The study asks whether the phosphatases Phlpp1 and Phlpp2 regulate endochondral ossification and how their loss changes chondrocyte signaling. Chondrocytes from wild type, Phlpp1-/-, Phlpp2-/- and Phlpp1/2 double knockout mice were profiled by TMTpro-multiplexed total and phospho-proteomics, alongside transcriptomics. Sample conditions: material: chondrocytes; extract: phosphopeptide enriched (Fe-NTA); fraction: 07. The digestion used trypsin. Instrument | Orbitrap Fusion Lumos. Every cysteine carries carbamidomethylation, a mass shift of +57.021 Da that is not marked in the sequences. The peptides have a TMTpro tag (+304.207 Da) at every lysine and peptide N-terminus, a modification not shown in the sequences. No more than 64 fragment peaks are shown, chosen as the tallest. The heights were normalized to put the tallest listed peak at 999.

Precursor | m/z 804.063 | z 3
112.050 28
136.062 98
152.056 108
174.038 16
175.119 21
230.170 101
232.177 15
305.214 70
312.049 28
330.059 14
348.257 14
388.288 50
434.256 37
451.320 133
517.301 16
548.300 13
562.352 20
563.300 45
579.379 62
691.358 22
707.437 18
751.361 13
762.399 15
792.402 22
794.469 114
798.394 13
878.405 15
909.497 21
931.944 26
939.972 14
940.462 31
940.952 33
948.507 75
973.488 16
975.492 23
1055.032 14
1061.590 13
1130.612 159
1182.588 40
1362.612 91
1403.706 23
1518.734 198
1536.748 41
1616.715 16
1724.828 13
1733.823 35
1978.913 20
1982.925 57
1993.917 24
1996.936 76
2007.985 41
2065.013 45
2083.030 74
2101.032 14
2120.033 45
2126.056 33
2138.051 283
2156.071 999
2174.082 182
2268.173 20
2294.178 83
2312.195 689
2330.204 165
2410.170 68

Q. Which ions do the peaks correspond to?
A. 305.21 is tag ion, 434.26 is b(1), 451.32 is y(1), 562.35 is y(2)-NH3, 563.30 is b(2), 579.38 is y(2), 691.36 is b(3), 707.44 is y(3), 792.40 is b(4), 794.47 is y(4), 798.39 is prec-NH3³⁺, 909.50 is y(5), 939.97 is y(14)-H3PO4²⁺, 948.51 is b(5), 1061.59 is b(6), 1130.61 is b(7)-H3PO4, 1182.59 is y(8), 1403.71 is b(10)-H3PO4, 1518.73 is b(11)-H3PO4, 1616.72 is b(11), 1733.82 is b(13)-H3PO4, 2410.17 is prec

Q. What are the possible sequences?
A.
#1 EEQTRLS(+79.97)GSEDSQQK - 0.90
#2 EEQTRLSGS(+79.97)EDSQQK - 0.05

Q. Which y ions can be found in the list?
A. y1, y2, y3, y4, y5 and y8.

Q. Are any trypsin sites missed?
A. It contains 1, located after R5.

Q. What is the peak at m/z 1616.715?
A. mz=1616.715; ion=b(11); description=the first 11 residues (EEQTRLSGSED), charge 1+

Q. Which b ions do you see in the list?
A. b1, b2, b3, b4, b5, b6 and b11.